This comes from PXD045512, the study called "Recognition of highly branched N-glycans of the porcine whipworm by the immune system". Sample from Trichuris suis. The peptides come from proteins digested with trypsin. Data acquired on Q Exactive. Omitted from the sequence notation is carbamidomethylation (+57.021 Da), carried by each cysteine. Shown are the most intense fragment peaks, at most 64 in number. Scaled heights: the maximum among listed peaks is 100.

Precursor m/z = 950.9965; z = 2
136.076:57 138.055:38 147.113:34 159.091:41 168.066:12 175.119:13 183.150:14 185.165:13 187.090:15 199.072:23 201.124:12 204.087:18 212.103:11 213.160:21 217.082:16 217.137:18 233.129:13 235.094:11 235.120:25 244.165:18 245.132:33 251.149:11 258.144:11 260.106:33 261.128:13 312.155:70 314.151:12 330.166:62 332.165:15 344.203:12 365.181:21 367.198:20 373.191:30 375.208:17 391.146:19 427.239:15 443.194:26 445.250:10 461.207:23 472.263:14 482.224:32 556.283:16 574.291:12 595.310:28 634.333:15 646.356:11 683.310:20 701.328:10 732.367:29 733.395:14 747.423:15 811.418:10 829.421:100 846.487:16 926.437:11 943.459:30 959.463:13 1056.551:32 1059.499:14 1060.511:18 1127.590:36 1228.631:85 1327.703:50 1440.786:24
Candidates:
- ESLMLVTALNPHIGYDK	99%
Modified residues: none; Molecular formula: C85H137N21O26S; Calculated monoisotopic mass: 1899.9764 Da; Intensity explained: 67%
Assignments: 136.076 -> imm(Y), 147.113 -> y1, 185.165 -> internal LV-CO, 199.072 -> b2-H2O, 201.124 -> internal SL, 212.103 -> internal NP, 213.160 -> internal LV, 217.082 -> b2, 217.137 -> internal LM-CO, 235.120 -> internal PH, 245.132 -> internal LM, 251.149 -> internal HI, 312.155 -> b3-H2O, 314.151 -> internal SLM-H2O, 330.166 -> b3, 332.165 -> internal SLM, 344.203 -> internal MLV, 443.194 -> b4-H2O, 445.250 -> internal SLML, 461.207 -> b4, 482.224 -> y4, 556.283 -> b5-H2O, 574.291 -> b5, 595.310 -> y5, 683.310 -> internal PHIGYD, 732.367 -> y6, 811.418 -> y7-H2O, 829.421 -> y7, 926.437 -> y8-NH3, 943.459 -> y8, 1056.551 -> y9, 1127.590 -> y10, 1228.631 -> y11, 1327.703 -> y12, 1440.786 -> y13